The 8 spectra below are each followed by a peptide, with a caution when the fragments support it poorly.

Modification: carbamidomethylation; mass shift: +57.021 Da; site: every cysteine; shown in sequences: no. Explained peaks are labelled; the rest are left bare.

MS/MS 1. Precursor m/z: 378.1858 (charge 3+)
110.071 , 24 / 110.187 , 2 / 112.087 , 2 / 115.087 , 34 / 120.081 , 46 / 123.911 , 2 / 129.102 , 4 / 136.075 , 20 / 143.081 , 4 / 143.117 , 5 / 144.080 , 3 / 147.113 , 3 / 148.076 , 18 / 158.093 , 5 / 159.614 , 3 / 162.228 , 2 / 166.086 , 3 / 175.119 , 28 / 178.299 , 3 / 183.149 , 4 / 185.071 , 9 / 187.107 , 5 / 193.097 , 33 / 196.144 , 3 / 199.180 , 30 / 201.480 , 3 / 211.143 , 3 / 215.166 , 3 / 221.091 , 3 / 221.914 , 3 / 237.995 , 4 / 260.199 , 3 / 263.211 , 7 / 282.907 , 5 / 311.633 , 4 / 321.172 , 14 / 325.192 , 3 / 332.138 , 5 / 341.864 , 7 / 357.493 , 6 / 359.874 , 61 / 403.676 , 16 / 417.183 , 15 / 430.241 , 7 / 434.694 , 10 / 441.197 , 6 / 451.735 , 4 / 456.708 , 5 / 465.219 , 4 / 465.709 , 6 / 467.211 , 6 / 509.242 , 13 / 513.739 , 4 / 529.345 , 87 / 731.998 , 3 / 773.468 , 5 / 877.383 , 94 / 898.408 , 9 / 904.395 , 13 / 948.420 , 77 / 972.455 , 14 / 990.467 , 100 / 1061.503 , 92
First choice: unassigned

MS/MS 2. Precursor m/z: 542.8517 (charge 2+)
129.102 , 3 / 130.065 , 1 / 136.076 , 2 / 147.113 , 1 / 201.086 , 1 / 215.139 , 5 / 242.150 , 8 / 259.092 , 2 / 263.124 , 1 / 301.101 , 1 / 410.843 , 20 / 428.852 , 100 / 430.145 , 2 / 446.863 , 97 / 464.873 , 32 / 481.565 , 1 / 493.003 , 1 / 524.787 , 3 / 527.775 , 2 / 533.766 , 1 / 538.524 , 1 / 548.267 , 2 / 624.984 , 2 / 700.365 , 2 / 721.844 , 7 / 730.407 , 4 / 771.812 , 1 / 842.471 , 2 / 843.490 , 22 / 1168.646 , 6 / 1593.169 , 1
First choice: none found

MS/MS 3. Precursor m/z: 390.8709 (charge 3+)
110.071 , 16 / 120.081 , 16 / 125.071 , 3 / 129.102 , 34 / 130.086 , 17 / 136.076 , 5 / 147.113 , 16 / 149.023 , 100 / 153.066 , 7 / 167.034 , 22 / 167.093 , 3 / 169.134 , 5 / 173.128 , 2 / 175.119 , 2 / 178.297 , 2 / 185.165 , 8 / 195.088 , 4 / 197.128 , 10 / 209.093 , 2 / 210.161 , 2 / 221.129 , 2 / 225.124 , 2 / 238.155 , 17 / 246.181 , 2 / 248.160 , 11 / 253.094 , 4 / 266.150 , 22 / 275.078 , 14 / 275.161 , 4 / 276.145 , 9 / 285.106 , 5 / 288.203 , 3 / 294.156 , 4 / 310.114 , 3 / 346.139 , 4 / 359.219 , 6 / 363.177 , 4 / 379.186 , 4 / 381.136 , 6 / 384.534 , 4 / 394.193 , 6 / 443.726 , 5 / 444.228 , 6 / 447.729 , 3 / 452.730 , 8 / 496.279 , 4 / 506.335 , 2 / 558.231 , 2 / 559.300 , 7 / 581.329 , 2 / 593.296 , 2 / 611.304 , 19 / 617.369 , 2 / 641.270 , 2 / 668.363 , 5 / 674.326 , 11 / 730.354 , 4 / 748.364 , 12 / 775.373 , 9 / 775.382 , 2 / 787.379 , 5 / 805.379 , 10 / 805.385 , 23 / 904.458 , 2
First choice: no reliable match

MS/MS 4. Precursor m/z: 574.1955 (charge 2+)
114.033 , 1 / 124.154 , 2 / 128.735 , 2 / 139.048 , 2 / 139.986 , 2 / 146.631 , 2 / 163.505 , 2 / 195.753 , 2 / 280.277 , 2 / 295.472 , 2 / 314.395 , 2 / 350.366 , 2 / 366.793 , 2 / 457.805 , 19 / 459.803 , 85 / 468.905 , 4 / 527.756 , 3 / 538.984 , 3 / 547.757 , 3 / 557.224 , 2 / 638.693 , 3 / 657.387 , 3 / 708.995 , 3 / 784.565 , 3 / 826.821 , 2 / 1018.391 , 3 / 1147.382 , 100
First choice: unassigned

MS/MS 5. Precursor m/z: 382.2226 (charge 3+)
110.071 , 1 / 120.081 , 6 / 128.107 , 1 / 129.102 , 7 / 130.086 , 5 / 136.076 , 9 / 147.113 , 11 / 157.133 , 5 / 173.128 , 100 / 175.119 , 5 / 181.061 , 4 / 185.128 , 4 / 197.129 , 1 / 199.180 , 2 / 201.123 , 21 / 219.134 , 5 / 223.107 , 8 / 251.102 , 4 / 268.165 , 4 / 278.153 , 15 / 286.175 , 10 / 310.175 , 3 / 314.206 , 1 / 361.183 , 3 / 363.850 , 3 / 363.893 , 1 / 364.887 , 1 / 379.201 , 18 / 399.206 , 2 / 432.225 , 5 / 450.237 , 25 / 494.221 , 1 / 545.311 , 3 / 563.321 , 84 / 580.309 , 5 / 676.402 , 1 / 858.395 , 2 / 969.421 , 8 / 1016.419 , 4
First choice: unknown

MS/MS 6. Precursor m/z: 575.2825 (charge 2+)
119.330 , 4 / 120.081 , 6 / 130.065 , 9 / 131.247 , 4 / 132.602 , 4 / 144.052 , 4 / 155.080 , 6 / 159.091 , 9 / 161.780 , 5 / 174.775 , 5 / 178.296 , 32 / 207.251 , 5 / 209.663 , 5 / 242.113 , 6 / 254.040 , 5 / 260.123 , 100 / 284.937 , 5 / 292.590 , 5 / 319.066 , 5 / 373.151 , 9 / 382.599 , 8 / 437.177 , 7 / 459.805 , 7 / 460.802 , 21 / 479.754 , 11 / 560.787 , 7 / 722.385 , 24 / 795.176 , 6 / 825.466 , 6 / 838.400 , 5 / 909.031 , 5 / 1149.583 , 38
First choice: no reliable match

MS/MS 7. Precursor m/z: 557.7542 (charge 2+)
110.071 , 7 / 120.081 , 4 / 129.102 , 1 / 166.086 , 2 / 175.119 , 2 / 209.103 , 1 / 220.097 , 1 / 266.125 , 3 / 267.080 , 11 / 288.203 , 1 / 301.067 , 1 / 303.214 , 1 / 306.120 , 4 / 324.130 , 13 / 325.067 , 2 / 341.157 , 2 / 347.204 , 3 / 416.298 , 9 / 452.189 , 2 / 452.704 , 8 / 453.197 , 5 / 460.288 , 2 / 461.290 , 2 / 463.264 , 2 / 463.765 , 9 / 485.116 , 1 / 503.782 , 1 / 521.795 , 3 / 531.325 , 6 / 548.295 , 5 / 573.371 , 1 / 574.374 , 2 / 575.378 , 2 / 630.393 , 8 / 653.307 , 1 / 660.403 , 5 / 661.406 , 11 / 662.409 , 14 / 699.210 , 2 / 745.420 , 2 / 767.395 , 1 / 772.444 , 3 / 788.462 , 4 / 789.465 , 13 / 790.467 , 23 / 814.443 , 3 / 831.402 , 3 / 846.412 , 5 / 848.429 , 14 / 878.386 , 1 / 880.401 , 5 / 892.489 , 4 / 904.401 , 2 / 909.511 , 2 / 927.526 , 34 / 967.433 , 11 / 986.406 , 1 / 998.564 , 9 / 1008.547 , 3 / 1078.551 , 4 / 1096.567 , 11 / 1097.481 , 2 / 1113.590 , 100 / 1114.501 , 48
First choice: unidentified

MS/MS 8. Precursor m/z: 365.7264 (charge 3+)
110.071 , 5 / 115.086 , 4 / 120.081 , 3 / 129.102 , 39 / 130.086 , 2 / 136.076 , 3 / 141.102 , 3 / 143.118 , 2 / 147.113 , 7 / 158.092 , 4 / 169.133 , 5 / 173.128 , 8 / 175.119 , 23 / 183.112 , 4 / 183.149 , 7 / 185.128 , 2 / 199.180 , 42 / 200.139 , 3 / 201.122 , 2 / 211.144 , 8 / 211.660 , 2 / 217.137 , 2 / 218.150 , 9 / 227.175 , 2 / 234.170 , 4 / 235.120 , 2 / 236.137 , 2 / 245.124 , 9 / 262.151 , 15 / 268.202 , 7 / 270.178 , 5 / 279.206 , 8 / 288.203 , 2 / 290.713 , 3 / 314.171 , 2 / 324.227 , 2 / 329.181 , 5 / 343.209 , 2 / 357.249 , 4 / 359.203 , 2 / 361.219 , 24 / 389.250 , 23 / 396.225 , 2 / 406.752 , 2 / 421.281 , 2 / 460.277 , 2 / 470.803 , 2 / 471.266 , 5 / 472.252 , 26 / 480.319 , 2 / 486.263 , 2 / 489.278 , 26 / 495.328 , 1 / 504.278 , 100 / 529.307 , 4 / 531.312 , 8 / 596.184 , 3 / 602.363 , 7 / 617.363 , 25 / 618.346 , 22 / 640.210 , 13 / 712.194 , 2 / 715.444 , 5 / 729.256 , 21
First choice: unidentified

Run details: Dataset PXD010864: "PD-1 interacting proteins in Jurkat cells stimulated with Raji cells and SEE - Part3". Biological source: Homo sapiens. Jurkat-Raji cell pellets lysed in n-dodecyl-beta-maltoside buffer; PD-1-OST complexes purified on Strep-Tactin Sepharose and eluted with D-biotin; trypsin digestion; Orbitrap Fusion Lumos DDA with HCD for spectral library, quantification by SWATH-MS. Proteolytic enzyme: trypsin. Run on Orbitrap Fusion Lumos. Note that fragments of known charge are reported as if singly charged.